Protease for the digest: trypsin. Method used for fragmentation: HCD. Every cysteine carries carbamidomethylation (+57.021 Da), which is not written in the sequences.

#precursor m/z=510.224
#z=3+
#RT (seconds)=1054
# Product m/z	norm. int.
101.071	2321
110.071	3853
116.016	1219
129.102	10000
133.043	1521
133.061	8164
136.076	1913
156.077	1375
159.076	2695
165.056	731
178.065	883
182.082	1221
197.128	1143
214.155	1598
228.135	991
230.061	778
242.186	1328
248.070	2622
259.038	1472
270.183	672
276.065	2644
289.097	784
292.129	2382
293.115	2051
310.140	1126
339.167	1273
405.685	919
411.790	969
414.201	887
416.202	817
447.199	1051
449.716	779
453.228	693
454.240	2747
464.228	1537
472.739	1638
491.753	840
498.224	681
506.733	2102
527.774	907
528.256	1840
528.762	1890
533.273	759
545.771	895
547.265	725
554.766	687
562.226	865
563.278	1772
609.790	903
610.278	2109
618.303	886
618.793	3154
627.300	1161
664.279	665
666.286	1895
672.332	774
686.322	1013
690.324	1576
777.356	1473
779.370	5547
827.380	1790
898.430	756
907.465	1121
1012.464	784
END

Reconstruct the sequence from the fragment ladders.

The 3+ precursor ion, m/z 510.224, has neutral mass 1527.650 Da.

In the y series, reading runs from the C-terminus and begins at water plus a proton (19.018):
y1 182.082: +163.064 = Y
y2 310.140: +128.058 = Q
y3 447.199: +137.059 = H
y4 562.226: +115.027 = D
y5 690.324: +128.098 = K
y6 827.380: +137.056 = H
y7 898.430: +71.050 = A
y8 1012.464: +114.034 = N
Difference between MH+ and the last y ion: 516.19 = a gap of unknown composition

Partial sequence: <gap 516.19>NAHKDHQY.

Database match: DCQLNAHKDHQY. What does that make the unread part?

Gap 516.19 -> DC(+57.02)QL (516.200)
Total: 1527.652 Da calculated, 1527.650 Da from the precursor.

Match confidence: firm
Fragment matches: 101.071 [Imm-Q]; 110.071 [Imm-H]; 133.043 [Imm-C(cam)]; 136.076 [Imm-Y]; 182.082 [y1]; 248.070 [a2]; 276.065 [b2]; 292.129 [y2-H2O]; 293.115 [y2-NH3]; 310.140 [y2]; 405.685 [y6-NH3 2+]; 414.201 [y6 2+]; 447.199 [y3]; 449.716 [y7 2+]; 498.224 [y8-NH3 2+]; 506.733 [y8 2+]; 554.766 [y9-NH3 2+]; 562.226 [y4]; 563.278 [y9 2+]; 610.278 [b10 2+]; 618.303 [y10-H2O 2+]; 618.793 [y10-NH3 2+]; 627.300 [y10 2+]; 690.324 [y5]; 827.380 [y6]; 898.430 [y7]; 1012.464 [y8]